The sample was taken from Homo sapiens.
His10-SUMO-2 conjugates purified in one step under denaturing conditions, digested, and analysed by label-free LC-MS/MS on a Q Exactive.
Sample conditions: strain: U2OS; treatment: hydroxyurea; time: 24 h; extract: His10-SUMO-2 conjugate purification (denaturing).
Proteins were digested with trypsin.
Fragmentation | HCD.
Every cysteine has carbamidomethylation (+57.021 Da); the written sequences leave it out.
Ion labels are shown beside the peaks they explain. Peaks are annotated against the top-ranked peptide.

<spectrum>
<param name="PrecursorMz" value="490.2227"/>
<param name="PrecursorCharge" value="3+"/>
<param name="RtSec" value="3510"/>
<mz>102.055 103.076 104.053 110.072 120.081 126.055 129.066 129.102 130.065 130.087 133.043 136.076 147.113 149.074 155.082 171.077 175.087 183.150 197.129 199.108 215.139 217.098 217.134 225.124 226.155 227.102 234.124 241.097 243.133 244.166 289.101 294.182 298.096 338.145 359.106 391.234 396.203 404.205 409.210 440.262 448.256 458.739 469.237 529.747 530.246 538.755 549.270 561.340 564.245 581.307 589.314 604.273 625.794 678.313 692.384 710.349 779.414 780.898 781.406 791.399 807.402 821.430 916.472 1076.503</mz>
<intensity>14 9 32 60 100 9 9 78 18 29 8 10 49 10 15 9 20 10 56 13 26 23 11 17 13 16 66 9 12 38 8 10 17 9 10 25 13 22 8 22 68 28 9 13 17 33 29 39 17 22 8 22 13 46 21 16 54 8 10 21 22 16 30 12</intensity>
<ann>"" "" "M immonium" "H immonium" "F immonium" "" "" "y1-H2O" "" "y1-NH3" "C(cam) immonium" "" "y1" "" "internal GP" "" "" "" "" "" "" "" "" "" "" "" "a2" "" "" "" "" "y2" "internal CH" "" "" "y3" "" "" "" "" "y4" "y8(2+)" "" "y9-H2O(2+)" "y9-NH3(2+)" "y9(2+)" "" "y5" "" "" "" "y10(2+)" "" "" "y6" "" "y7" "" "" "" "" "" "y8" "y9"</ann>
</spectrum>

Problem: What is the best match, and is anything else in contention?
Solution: NFMCHSMLGPFK
Probability: 0.99

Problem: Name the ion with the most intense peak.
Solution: The signal at m/z 120.081 corresponds to F immonium, namely the immonium ion of phenylalanine.

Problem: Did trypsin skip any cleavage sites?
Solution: The peptide contains none.

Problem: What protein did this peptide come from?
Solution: Structural maintenance of chromosomes protein 6 (SMC6, Q96SB8), residues 55 to 66.